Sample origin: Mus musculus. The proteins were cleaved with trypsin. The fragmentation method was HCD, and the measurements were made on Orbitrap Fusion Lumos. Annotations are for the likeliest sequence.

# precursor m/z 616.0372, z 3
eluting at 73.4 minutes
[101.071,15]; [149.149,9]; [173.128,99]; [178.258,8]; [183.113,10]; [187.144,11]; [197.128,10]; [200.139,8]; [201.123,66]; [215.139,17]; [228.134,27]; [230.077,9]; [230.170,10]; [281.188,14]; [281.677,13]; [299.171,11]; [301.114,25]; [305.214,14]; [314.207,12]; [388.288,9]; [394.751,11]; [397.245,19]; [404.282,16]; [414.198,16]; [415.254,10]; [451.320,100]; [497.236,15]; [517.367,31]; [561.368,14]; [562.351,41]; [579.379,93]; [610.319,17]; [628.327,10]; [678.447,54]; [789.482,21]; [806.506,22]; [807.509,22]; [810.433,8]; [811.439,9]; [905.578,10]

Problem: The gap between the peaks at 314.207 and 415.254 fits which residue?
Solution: Subtraction gives 101.047, which matches the residue mass of threonine (T) (101.048).

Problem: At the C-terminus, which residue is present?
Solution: K, lysine.

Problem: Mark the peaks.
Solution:
imm Q 101.071
a(2) 173.128
b(2)-H2O 183.113
IT-CO internal 187.144
IT-H2O internal 197.128
VQ-CO internal 200.139
b(2) 201.123
IT internal 215.139
VQ internal 228.134
DGG internal 230.077
y(2)-NH3++ 281.677
GGAL internal 299.171
DGGA internal 301.114
whole tag 305.214
b(3) 314.207
b(4)-H2O 397.245
b(4) 415.254
y(1) 451.320
y(2)-H2O 561.368
y(2)-NH3 562.351
y(2) 579.379
y(3) 678.447
y(4)-NH3 789.482
y(4) 806.506
y(4) 13C 807.509
b(9)-H2O 810.433
y(5) 905.578

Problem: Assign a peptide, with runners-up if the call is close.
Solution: SIITLDGGALVQVQK[+304.2071] - 99%

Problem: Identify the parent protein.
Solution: Fatty acid-binding protein, adipocyte (Fabp4, P04117), residues 83 to 97.